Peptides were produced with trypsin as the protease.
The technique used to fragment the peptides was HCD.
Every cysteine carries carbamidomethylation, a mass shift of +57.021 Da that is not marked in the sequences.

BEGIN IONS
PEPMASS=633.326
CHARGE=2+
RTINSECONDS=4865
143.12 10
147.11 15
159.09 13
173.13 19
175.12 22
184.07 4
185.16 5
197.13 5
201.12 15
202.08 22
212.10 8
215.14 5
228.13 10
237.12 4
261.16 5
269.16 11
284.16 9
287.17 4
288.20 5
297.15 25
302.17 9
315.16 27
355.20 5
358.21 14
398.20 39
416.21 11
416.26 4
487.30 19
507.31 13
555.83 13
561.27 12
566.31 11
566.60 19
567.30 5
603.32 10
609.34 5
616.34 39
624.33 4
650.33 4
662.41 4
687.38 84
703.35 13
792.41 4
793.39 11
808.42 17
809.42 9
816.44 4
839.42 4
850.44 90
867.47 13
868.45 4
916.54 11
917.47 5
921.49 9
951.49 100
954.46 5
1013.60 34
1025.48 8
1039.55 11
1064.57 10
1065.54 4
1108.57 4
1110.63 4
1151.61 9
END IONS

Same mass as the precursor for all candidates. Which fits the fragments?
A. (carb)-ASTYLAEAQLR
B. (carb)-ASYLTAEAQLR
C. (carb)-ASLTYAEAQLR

C, i.e. (carb)-ASLTYAEAQLR.

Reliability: 0.99
Marked peaks: 173.13 [int(SL-CO)], 175.12 [y(1)], 184.07 [b(2)-H2O], 197.13 [int(LT-H2O)], 201.12 [int(SL)], 202.08 [b(2)], 215.14 [int(LT)], 284.16 [int(SLT-H2O)], 287.17 [a(3)], 288.20 [y(2)], 297.15 [b(3)-H2O], 302.17 [int(SLT)], 315.16 [b(3)], 398.20 [b(4)-H2O], 416.21 [b(4)], 416.26 [y(3)], 487.30 [y(4)], 561.27 [b(5)-H2O], 567.30 [y(10)-H2O++], 616.34 [y(5)], 624.33 [parent-H2O++], 687.38 [y(6)], 850.44 [y(7)], 951.49 [y(8)], 1064.57 [y(9)], 1151.61 [y(10)]